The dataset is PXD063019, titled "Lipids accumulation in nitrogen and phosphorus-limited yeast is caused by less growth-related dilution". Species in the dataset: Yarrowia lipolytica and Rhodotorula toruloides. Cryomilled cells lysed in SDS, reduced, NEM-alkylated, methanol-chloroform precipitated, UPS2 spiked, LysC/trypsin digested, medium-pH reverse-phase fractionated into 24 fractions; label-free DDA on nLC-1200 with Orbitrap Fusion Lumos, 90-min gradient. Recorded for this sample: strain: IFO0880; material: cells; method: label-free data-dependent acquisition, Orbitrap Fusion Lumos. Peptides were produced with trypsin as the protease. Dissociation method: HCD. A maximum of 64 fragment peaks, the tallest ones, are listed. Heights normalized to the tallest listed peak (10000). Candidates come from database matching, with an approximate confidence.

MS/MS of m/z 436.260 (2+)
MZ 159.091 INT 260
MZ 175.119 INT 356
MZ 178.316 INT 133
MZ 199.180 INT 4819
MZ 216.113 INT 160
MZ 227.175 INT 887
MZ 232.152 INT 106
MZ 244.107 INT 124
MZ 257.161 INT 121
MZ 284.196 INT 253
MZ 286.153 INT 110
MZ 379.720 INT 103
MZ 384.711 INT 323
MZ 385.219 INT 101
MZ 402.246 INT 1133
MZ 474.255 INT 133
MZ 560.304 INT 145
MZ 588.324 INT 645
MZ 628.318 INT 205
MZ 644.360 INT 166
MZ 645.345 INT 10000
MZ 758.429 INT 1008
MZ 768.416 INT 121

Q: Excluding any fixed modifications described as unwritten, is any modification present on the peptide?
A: Nope.

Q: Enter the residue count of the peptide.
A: The peptide is 8 residues long.

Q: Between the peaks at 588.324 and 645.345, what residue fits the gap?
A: With a residue mass of 57.021, glycine (G) matches the gap of 57.021.

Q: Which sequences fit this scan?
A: {"LIGWGAVR": 0.99}

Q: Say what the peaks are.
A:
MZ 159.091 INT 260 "immonium W"
MZ 175.119 INT 356 "y1"
MZ 178.316 INT 133 "n/a"
MZ 199.180 INT 4819 "a2"
MZ 216.113 INT 160 "internal-GW-CO"
MZ 227.175 INT 887 "b2"
MZ 232.152 INT 106 "n/a"
MZ 244.107 INT 124 "internal-GW"
MZ 257.161 INT 121 "y2-NH3"
MZ 284.196 INT 253 "b3"
MZ 286.153 INT 110 "y5-NH3++"
MZ 379.720 INT 103 "y7++"
MZ 384.711 INT 323 "n/a"
MZ 385.219 INT 101 "y4-NH3"
MZ 402.246 INT 1133 "y4"
MZ 474.255 INT 133 "n/a"
MZ 560.304 INT 145 "n/a"
MZ 588.324 INT 645 "y5"
MZ 628.318 INT 205 "y6-NH3"
MZ 644.360 INT 166 "n/a"
MZ 645.345 INT 10000 "y6"
MZ 758.429 INT 1008 "y7"
MZ 768.416 INT 121 "n/a"